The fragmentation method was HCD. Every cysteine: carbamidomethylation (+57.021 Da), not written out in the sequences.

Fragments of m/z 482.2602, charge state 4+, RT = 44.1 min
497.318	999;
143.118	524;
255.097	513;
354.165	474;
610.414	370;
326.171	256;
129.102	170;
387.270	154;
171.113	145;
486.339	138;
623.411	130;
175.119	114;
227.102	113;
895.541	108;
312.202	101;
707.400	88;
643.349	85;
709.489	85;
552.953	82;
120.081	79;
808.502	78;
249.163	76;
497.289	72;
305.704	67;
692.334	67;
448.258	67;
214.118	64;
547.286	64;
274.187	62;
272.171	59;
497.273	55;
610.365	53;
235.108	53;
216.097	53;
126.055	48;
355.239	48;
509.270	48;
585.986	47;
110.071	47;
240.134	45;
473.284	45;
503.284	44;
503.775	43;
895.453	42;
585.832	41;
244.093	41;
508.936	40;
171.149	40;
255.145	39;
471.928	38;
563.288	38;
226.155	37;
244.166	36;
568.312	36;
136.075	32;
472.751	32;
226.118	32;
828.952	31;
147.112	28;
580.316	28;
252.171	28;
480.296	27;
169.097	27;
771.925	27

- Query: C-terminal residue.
  The residue is arginine (R).

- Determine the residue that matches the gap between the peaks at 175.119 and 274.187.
  Measured gap 99.068 versus residue mass 99.068: a match to valine (V).

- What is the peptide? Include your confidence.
  AVVNEKDFQSGQHVIVR - 99%

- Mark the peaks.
    110.071 immonium H
  120.081 immonium F
  143.118 a2
  171.113 b2
  175.119 y1
  252.171 b3-H2O
  274.187 y2
  312.202 y5++
  387.270 y3
  448.258 y8++
  471.928 y12+++
  486.339 y4
  503.284 y9-H2O++
  503.775 y9-NH3++
  552.953 y14+++

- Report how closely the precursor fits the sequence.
  From the calculated m/z, 482.2603, an error of -0.1 ppm follows.

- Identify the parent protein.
  Vesicle-fusing ATPase (NSF, P46459), residues 22 to 38.